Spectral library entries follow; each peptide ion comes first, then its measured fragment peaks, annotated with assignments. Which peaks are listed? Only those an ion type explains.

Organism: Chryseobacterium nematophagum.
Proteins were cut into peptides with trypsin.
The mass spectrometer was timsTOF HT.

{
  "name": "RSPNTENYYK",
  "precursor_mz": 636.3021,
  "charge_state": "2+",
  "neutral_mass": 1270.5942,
  "peaks": [[310.175,2,"y2"],[473.242,1,"y3"],[556.288,1,"b5"],[587.281,1,"y4"],[627.788,2,"precursor-NH3++"],[657.331,1,"a6"],[685.328,5,"b6"],[799.370,6,"b7"],[934.435,4,"a8"],[962.433,7,"b8"],[1125.493,2,"b9"],[1271.606,100,"precursor"]]
}
Match confidence: 0.99